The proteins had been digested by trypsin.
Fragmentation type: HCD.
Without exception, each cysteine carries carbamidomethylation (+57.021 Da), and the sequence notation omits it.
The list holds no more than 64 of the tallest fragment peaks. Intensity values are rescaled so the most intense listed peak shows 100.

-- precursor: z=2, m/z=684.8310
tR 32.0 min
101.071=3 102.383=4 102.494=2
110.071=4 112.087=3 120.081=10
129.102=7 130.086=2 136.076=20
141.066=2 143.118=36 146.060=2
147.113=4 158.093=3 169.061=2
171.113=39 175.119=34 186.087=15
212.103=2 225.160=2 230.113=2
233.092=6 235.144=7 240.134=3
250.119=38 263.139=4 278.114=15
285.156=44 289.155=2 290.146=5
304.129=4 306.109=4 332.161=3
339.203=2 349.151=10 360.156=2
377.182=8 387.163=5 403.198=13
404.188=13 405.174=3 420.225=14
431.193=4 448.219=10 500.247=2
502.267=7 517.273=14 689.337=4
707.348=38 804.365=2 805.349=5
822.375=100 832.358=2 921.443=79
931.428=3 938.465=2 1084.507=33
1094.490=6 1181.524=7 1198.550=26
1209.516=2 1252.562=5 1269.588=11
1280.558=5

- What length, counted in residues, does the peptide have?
  11 amino acid residues.

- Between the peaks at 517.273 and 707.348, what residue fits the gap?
  They sit 190.075 apart, and that matches tryptophan (W) with oxidation to kynurenine (residue mass 190.074).

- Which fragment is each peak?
  y1 +R 175.12 | y2 +D 290.15 | y3 +N 404.19 | y4 +I 517.27 | y5 +W(kyn) 707.35 | y6 +D 822.38 | y7 +V 921.44 | y8 +Y 1084.51 | y9 +N 1198.55 | y10 +A 1269.59 | b2 +VA 171.11 | b3 +N 285.16 | b4 +Y 448.22 | y1-NH3 158.09 | y3-NH3 387.16 | y4-NH3 500.25 | y5-H2O 689.34 | y6-H2O 804.37 | y6-NH3 805.35 | y9-NH3 1181.52 | y10-NH3 1252.56 | b4-NH3 431.19 | a2 143.12 | a4 420.23 | internal AN 186.09 | internal YV-CO 235.14 | internal NY-CO 250.12 | internal YV 263.14 | internal NY 278.11 | internal DW(kyn) 306.11 | internal ANY 349.15 | internal NYV 377.18 | R-NH3 immonium 112.09 | Y immonium 136.08

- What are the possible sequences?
  VANYVDW(kyn)INDR
Estimated confidence: very likely

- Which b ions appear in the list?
  b2, b3 and b4.